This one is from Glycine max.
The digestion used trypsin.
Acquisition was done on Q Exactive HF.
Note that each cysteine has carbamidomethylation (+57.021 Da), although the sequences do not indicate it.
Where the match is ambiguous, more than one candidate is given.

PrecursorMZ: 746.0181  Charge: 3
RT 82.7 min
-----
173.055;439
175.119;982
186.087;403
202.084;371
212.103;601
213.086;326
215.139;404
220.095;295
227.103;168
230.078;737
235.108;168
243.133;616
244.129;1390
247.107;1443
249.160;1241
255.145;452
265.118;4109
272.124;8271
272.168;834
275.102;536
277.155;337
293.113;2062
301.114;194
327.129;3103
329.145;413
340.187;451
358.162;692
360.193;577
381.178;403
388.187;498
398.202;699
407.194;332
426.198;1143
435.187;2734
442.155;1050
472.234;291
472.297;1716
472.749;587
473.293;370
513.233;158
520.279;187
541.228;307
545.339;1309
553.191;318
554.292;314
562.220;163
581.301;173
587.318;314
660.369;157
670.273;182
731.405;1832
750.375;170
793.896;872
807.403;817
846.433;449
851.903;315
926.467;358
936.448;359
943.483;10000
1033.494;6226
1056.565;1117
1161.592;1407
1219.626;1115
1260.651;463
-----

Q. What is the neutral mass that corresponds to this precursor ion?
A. Evaluating 3 × (m/z − 1.00728) gives 2235.032 Da.

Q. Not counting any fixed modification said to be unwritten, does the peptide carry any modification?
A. No modification to report.

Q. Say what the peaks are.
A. y(1) at 175.119 | y(2) at 272.168 | y(4) at 472.297 | y(5) at 587.318 | y(6) at 750.375 | y(7) at 807.403 | y(8) at 936.448 | y(9) at 1033.494 | y(10) at 1161.592 | y(10)^2 at 581.301 | y(11) at 1260.651 | y(14)^2 at 793.896 | b(2) at 293.113 | y(2)-NH3 at 255.145 | b(2)-H2O at 275.102 | b(3)-H2O at 388.187 | a(2) at 265.118 | internal DPN at 327.129 | internal NDV at 329.145 | internal IED at 358.162 | internal PNDV at 426.198 | internal DPND at 442.155 | internal PNDVK at 554.292 | internal PEGYD at 562.220

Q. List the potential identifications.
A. EYIEDPNDVKPEGYDSIPR 99%

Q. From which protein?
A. Calreticulin (LOC100776652, A0A0R0IIX2), residues 230 to 248.